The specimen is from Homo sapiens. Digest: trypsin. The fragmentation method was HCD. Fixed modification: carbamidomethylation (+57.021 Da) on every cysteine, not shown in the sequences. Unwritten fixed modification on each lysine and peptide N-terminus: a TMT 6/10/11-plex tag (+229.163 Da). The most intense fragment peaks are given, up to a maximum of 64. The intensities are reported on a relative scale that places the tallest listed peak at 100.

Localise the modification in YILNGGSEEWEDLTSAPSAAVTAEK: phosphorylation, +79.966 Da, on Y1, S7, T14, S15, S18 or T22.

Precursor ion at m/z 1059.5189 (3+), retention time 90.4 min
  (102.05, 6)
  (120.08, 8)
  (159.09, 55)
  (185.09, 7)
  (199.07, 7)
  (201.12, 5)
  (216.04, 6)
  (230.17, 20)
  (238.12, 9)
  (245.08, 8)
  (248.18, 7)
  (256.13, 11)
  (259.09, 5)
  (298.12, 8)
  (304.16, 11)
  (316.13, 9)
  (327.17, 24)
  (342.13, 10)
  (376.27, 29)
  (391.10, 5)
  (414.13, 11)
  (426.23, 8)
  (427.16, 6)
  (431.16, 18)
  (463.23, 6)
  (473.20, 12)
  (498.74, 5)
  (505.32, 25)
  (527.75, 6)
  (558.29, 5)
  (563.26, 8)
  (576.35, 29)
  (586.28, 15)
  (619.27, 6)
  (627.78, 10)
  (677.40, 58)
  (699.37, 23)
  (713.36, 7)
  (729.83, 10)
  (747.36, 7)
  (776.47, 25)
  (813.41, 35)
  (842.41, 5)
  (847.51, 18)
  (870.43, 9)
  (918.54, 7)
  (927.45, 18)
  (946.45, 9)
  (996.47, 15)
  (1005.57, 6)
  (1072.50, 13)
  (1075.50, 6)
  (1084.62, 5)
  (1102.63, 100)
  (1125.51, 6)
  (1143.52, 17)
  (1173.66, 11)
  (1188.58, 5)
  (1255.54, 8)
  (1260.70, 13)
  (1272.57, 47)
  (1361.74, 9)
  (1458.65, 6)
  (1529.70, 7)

The position is Y1, as in Y(ph)ILNGGSEEWEDLTSAPSAAVTAEK. For b3 at 699.37, b4 at 813.41 and b6 at 927.45, Y1 gives a match and placement on S7 gives none. There is a fit between b3 at 699.37, b4 at 813.41 and b9 at 1272.57 and Y1, and none between b3 at 699.37, b4 at 813.41 and b9 at 1272.57 and T14. Looking at b3 at 699.37, b4 at 813.41 and b9 at 1272.57, the match is with Y1, not with S15.

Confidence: 99%
Identified fragments: 102.05 [immonium E], 159.09 [immonium W], 185.09 [int PS], 201.12 [int VT], 216.04 [immonium Y(ph)], 230.17 [intact tag], 238.12 [int SAP-18], 245.08 [int ED], 256.13 [int SAP], 259.09 [int EE], 298.12 [int EW-18], 316.13 [int EW], 327.17 [int APSA], 376.27 [y1], 426.23 [int PSAAV], 431.16 [int WED], 473.20 [b1], 505.32 [y2], 558.29 [a2], 576.35 [y3], 586.28 [b2], 677.40 [y4], 699.37 [b3], 776.47 [y5], 813.41 [b4], 847.51 [y6], 870.43 [b5], 918.54 [y7], 927.45 [b6], 996.47 [b7-18], 1005.57 [y8], 1084.62 [y9-18], 1102.63 [y9], 1125.51 [b8-18], 1143.52 [b8], 1173.66 [y10], 1255.54 [b9-17], 1260.70 [y11], 1272.57 [b9], 1361.74 [y12], 1458.65 [b10]